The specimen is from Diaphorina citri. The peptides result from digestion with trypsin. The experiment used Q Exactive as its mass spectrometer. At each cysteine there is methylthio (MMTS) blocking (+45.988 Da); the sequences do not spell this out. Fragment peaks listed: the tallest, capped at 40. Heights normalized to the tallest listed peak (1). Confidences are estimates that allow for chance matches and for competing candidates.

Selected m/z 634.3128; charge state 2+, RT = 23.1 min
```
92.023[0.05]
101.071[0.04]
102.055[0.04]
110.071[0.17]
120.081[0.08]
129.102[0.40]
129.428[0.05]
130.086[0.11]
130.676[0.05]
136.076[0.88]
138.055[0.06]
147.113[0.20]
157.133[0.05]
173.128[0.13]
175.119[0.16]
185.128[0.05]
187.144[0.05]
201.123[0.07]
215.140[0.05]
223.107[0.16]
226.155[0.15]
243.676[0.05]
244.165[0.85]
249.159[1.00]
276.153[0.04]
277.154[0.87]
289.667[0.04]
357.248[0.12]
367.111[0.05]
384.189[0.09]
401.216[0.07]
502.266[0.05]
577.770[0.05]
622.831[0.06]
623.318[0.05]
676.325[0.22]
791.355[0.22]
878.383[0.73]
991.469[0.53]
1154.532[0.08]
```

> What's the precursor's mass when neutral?
The expression (m/z − 1.00728) × 2 evaluates to 1266.611 Da.

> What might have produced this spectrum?
IYISDSSTPER
How sure: near certain

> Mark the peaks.
102.055 is imm(E), 136.076 is imm(Y), 173.128 is internal-IS-CO, 175.119 is y1, 201.123 is internal-IS, 249.159 is a2, 277.154 is b2, 384.189 is y3-NH3, 401.216 is y3, 502.266 is y4, 577.770 is y10^2+, 676.325 is y6, 791.355 is y7, 878.383 is y8, 991.469 is y9, 1154.532 is y10

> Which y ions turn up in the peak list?
y1, y3, y4, y6, y7, y8, y9 and y10.

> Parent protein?
Far upstream element-binding protein 2-like (LOC103512899, A0A3Q0J523), residues 47 to 57.

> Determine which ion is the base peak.
What appears at m/z 249.159 is a2, namely the first 2 residues (IY), charge 1+, minus CO.

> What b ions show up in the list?
b2.